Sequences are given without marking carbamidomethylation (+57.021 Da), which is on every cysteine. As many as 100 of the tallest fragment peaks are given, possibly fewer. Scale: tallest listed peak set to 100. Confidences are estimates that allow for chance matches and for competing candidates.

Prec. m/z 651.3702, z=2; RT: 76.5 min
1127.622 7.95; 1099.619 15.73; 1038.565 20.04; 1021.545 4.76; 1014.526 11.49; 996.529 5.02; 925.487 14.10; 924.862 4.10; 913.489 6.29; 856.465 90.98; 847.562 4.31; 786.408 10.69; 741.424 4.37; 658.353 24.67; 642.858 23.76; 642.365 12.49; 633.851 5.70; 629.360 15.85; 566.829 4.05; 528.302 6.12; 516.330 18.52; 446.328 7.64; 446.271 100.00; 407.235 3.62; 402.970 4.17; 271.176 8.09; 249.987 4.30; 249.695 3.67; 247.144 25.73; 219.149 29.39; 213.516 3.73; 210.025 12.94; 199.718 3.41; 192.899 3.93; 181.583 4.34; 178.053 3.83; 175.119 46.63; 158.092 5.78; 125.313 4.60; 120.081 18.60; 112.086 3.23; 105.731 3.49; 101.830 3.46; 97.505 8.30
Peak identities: {"175.119": "y1 +R", "446.271": "y4 +GTL", "658.353": "y6 +PD", "786.408": "y7 +Q", "528.302": "y9 2+ +IR", "247.144": "b2 +FV", "516.330": "b4 +IR", "856.465": "b7 +QPD", "913.489": "b8 +G", "1127.622": "b10 +TL", "158.092": "y1-NH3", "271.176": "y2-NH3", "925.487": "y8-NH3", "1038.565": "y9-NH3", "996.529": "b9-H2O", "219.149": "a2", "1099.619": "a10", "642.365": "prec-H2O 2+", "642.858": "prec-NH3 2+", "112.086": "immonium R-NH3", "120.081": "immonium F"}
Sequence: FVIRQPDGTLR [99%]
Molecular formula: C58H96N18O16
Monoisotopic mass: 1300.7252 Da
Mass error: +0.5 ppm
Intensity explained: 79%
Bond coverage: 6 of 10
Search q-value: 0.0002
Order not fixed by the main ion series: F1-V2, I3-R4, P6-D7, T9-L10

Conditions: Species listed for the study: Leishmania tarentolae and Trypanosoma cruzi cruzi. Proteins were cut into peptides with trypsin. The experiment used Q Exactive as its mass spectrometer.